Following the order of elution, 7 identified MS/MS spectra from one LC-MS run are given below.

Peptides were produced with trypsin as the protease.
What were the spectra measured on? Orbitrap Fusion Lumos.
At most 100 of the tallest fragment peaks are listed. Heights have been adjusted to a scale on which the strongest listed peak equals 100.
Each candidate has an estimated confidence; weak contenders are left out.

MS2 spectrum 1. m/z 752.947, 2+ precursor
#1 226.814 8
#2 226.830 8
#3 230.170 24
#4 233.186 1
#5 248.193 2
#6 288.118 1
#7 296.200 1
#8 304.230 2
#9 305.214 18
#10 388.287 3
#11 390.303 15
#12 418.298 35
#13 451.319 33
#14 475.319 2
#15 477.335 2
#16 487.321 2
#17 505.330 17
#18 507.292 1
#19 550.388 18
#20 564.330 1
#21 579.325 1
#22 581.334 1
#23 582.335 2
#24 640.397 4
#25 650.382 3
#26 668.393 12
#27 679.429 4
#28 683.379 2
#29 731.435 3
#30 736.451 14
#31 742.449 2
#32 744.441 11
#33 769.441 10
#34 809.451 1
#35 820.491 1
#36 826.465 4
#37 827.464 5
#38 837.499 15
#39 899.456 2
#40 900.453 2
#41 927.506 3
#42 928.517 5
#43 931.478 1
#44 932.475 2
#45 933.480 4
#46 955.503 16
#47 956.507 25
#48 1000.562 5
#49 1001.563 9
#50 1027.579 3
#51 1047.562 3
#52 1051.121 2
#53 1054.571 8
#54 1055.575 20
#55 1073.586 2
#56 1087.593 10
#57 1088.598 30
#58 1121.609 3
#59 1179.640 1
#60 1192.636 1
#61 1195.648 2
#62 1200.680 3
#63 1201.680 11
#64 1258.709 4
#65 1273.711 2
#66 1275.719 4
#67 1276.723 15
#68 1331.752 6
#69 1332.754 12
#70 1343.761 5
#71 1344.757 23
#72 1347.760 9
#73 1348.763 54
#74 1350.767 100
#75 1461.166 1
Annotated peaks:
451.319  y1
550.388  y2
679.429  y3
736.451  y4
837.499  y5
1000.562  y6
1087.593  y7
418.298  b1
505.330  b2
668.393  b3
769.441  b4
826.465  b5
955.503  b6
1054.571  b7
487.321  b2-H2O
650.382  b3-H2O
390.303  a1
477.335  a2
640.397  a3
927.506  a6
288.118  internal-TGE
305.214  cleaved tag
Call: [+304.2071]-LSYTGEVK[+304.2071] (99%)
Calculated mass: 1503.8794 Da

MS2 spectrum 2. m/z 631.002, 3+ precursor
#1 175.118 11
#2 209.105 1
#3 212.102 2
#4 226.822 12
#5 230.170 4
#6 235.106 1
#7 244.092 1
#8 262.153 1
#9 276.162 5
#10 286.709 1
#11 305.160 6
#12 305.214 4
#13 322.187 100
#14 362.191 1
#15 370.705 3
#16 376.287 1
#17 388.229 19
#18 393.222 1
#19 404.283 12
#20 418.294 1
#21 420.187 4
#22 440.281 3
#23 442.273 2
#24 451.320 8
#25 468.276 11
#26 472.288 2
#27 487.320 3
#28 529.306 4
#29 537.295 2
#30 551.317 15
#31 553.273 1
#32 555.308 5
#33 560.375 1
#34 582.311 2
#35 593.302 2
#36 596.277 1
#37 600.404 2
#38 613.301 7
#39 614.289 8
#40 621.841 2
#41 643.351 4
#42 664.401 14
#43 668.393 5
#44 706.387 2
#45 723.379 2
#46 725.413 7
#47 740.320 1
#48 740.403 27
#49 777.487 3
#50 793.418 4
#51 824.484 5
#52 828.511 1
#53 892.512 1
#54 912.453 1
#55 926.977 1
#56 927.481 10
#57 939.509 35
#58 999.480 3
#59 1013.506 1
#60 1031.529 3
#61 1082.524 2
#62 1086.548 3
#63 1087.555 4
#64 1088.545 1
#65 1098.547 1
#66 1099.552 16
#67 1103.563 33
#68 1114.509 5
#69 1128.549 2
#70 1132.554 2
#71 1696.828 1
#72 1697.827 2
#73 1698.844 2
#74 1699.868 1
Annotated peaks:
175.118  y1
262.153  y2
472.288  y4
529.306  y5
643.351  y6
740.403  y7
370.705  y7²⁺
912.453  y9
999.480  y10
1114.509  y11
404.283  b1
551.317  b2
664.401  b3
777.487  b4
892.512  b5
723.379  y7-NH3
362.191  y7-NH3²⁺
487.320  b2-CH4SO
600.404  b3-CH4SO
828.511  b5-CH4SO
376.287  a1
305.214  cleaved tag
Call: [+304.2071]-VM[+15.9949]ILDSGDPNGPLSR (99%)
Calculated mass: 1889.9842 Da
Looks chimeric with: [+304.2071]-YSLGVDFR, 2+, precursor 630.85. Ions: y2 322.187, b2 555.308, y5 593.302, b3 668.393, y6 706.387, b4 725.413, y7 793.418, b5 824.484, b6 939.509

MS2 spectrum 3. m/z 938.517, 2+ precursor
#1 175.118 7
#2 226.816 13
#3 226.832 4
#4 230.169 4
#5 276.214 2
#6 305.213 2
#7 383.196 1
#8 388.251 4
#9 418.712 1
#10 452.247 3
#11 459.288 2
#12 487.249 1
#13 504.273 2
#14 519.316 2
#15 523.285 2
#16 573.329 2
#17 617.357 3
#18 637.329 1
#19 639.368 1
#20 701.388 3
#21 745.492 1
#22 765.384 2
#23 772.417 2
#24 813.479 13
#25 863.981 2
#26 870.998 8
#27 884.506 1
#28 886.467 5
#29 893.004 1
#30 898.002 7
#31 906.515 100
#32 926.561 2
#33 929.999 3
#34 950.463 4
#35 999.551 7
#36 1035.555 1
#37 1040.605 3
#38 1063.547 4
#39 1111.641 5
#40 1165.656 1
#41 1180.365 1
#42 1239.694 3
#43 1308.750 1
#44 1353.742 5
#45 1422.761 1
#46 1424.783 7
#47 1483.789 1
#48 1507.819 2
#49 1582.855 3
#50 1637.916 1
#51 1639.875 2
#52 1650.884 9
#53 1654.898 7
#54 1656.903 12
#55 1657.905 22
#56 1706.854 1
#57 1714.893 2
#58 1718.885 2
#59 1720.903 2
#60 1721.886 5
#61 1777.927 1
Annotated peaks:
175.118  y1
504.273  y4
617.357  y5
813.479  y7
926.561  y8
1040.605  y9
1111.641  y10
1239.694  y11
1353.742  y12
1424.783  y13
452.247  b1
523.285  b2
637.329  b3
765.384  b4
950.463  b6
1063.547  b7
487.249  y4-NH3
459.288  b2-CH4SO
573.329  b3-CH4SO
701.388  b4-CH4SO
886.467  b6-CH4SO
999.551  b7-CH4SO
1308.750  b10-CH4SO
1637.916  b13-CH4SO
1035.555  a7
906.515  prec-CH4SO²⁺
929.999  prec-NH3²⁺
639.368  internal-PVITLD
305.213  cleaved tag
Call: [+304.2071]-M[+15.9949]ANQANIPVITLDR (99%)
Calculated mass: 1875.0209 Da

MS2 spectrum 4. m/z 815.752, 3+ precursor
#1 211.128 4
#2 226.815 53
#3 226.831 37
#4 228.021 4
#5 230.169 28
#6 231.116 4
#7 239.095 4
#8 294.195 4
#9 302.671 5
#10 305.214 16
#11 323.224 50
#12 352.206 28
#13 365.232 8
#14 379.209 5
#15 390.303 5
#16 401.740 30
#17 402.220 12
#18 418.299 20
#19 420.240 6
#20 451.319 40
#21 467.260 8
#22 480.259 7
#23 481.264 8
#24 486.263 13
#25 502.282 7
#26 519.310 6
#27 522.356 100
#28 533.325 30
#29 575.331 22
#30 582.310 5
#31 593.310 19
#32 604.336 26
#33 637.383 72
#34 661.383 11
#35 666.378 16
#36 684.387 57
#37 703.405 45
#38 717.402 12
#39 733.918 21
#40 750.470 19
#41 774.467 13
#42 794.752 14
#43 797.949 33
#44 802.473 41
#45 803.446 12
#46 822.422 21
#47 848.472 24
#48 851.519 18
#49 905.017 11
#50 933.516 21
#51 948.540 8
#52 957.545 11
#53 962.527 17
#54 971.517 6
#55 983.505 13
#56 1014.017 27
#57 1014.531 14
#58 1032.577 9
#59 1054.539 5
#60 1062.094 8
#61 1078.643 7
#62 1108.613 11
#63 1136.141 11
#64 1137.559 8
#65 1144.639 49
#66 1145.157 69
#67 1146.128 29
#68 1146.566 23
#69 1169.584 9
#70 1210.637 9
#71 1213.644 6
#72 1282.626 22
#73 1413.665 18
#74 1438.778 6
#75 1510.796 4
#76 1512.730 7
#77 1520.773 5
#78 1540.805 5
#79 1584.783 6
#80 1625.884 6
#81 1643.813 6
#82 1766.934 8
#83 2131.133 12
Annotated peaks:
379.209  y3
575.331  y5
983.505  y9
1054.539  y10
1282.626  y13
1413.665  y14
1512.730  y15
604.336  b3
703.405  b4
802.473  b5
933.516  b6
1032.577  b7
305.214  cleaved tag
Call: [+304.2071]-NANVVMVMGGNAAEAHPVGFR (99%)
Calculated mass: 2444.2378 Da

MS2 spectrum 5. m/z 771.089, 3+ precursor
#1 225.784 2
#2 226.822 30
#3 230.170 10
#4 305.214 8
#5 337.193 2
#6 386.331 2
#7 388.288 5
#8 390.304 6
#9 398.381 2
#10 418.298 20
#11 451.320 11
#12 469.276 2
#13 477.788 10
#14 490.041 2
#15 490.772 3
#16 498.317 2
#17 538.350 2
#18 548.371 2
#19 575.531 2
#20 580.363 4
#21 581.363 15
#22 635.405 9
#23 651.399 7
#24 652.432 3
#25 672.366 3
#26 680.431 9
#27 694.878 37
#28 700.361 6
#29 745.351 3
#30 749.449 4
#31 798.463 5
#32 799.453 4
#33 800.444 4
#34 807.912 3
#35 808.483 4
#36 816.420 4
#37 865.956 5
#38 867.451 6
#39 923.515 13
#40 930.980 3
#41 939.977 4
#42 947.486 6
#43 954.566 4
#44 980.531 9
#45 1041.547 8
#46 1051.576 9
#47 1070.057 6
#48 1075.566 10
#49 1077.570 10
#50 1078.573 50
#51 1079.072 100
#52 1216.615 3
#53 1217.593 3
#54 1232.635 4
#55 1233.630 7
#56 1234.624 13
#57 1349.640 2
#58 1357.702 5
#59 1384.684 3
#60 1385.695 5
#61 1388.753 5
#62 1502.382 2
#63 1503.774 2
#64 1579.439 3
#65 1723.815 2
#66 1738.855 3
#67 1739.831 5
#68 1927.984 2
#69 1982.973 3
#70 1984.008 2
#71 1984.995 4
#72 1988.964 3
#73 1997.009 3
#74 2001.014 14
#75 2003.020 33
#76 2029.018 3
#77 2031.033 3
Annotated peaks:
451.320  y1
580.363  y2
651.399  y3
798.463  y4
954.566  y5
477.788  y5²⁺
1388.753  y9
694.878  y9²⁺
1503.774  y10
816.420  y11²⁺
865.956  y12²⁺
947.486  y13²⁺
418.298  b1
581.363  b2
680.431  b3
808.483  b4
923.515  b5
980.531  b6
1357.702  b9
930.980  b13²⁺
469.276  y5-NH3²⁺
1051.576  y6-H2O
807.912  y11-NH3²⁺
390.304  a1
652.432  a3
305.214  cleaved tag
Call: [+304.2071]-LYVQDGVYDRFAEK[+304.2071] (99%)
Calculated mass: 2310.2505 Da

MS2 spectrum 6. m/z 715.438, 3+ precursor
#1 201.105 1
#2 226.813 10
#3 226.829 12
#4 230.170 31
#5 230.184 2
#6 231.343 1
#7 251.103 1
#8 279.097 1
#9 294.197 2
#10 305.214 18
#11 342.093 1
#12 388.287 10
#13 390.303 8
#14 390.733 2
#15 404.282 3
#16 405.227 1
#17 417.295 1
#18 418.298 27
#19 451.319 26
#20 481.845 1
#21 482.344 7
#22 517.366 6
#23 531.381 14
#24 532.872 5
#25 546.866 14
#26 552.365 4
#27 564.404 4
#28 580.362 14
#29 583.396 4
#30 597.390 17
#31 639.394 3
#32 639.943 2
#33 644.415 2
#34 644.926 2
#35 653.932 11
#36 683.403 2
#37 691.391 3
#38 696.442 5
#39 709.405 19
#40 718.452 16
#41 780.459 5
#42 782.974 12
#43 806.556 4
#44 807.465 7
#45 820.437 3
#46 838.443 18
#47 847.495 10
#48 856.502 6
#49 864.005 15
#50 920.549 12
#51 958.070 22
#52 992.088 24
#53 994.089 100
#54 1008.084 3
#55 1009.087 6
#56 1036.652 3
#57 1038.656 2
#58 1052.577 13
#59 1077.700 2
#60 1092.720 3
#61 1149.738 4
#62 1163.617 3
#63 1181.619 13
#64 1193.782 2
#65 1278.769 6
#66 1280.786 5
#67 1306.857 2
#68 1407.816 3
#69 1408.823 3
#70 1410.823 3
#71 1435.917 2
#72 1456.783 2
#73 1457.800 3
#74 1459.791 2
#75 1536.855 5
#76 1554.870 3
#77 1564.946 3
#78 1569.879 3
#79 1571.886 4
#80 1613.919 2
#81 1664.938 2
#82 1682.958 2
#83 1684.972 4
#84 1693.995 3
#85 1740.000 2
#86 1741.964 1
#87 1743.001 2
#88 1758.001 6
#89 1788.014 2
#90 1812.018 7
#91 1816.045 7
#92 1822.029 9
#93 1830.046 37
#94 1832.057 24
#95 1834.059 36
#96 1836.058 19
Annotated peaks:
451.319  y1
580.362  y2
709.405  y3
838.443  y4
1052.577  y6
1181.619  y7
1613.919  y8
807.465  y8²⁺
864.005  y9²⁺
418.298  b1
531.381  b2
482.344  b3²⁺
1092.720  b4
546.866  b4²⁺
1193.782  b5
597.390  b5²⁺
1306.857  b6
653.932  b6²⁺
718.452  b7²⁺
1564.946  b8
782.974  b8²⁺
1693.995  b9
847.495  b9²⁺
691.391  y3-H2O
820.437  y4-H2O
1163.617  y7-H2O
644.926  b6-H2O²⁺
390.303  a1
305.214  cleaved tag
Call: [+304.2071]-LLK[+304.2071]ETLEEEK[+304.2071] (99%)
Calculated mass: 2143.2922 Da

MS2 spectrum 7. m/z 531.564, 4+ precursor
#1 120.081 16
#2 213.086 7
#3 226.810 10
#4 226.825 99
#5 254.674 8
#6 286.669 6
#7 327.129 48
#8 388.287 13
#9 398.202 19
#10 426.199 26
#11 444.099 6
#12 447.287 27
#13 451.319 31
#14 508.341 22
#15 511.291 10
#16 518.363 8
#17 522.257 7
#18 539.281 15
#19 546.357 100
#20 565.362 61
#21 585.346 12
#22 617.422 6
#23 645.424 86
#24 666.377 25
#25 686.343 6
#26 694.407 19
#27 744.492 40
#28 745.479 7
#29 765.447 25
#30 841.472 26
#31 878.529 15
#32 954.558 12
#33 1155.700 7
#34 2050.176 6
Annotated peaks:
451.319  y1
508.341  y2
254.674  y2²⁺
565.362  y3
694.407  y4
841.472  y5
954.558  y6
447.287  b2
546.357  b3
645.424  b4
744.492  b5
518.363  a3
213.086  internal-PD
327.129  internal-PDN
426.199  internal-VPDN
539.281  internal-PDNVL
120.081  immonium F
Call: [+304.2071]-AAVVVPDNVLFEGGK[+304.2071] (99%)
Calculated mass: 2122.2283 Da